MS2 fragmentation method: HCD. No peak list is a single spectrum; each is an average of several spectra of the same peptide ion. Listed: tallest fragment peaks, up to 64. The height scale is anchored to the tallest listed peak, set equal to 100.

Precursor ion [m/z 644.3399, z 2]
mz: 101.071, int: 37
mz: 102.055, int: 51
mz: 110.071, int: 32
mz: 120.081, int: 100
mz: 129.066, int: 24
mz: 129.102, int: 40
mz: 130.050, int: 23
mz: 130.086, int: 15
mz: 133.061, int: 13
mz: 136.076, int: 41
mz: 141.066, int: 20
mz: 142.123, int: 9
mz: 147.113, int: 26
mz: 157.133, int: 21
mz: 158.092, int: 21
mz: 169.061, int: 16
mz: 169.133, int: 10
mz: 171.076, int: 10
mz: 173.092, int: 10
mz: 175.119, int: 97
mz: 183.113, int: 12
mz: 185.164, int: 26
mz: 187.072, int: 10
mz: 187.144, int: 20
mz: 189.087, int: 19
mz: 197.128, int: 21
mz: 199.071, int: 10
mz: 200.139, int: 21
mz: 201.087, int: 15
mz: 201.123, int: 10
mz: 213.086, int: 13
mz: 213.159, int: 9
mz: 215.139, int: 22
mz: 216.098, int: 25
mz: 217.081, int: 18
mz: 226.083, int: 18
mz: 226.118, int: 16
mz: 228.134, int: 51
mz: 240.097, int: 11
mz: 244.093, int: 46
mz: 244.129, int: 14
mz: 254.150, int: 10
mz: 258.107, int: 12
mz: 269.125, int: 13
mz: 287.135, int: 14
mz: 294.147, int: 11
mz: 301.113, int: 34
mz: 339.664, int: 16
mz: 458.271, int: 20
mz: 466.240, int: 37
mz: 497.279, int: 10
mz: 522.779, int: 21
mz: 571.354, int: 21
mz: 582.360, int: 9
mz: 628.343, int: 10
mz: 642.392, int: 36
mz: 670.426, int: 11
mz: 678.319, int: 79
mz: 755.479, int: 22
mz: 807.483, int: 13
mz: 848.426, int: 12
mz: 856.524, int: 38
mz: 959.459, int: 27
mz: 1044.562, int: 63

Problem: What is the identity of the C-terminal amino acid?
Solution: Arginine, R.

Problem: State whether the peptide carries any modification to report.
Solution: None.

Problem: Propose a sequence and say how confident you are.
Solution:
1) NEGMTLALSPVR (0.99)

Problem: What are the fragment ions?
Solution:
- 102.055: E immonium
- 158.092: y1-NH3
- 175.119: y1
- 216.098: a2
- 226.083: b2-H2O
- 244.093: b2
- 301.113: b3
- 458.271: y4
- 571.354: y5
- 642.392: y6
- 755.479: y7
- 856.524: y8

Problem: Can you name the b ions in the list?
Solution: b2 and b3.

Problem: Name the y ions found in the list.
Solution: y1, y4, y5, y6, y7 and y8.

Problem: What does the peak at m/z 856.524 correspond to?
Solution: The ion y8 accounts for m/z 856.524: the last 8 residues (TLALSPVR), charge 1+.